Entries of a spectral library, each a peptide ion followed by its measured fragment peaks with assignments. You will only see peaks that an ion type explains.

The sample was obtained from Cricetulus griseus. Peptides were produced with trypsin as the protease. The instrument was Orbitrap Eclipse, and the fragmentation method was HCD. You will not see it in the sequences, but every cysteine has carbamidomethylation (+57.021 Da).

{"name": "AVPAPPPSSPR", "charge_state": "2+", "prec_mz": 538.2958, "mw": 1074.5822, "m_z": [905.4824, 808.4337, 737.3922, 640.3387, 543.2885, 453.2449, 369.1998, 320.6738, 272.1467, 268.1660, 195.1128, 175.1182, 171.1121, 169.0966, 143.1173, 141.1018], "height": [66, 41, 249, 119, 68, 79, 999, 156, 28, 25, 24, 68, 48, 139, 90, 86], "ion": ["y9", "y8", "y7", "y6", "y5", "y9++", "y7++", "y6++", "y5++", "b3", "int(PP)", "y1", "b2", "int(PA)", "a2", "int(PA-CO)"]}
Certainty: 99%

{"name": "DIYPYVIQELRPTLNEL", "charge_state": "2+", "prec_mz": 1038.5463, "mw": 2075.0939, "m_z": [1684.9401, 1424.8137, 1390.7460, 1325.7413, 1212.6544, 1195.6201, 1194.6498, 1084.5959, 955.5533, 924.5021, 842.4696, 751.3766, 686.3696, 652.3072, 424.1880, 360.1916, 261.1227, 244.0910, 242.1494, 233.1280, 229.1181, 201.1231], "height": [866, 407, 420, 999, 623, 143, 153, 430, 267, 210, 375, 174, 370, 127, 113, 467, 574, 140, 131, 322, 349, 447], "ion": ["y14", "y12", "b11", "y11", "y10", "y10-NH3", "y10-H2O", "y9", "y8", "y15++", "y7", "b6", "y6", "b5", "int(YPY)", "int(PYV)", "int(YP)", "int(NE)", "int(IQ)", "int(YP-CO)", "b2", "a2"]}
Certainty: 99%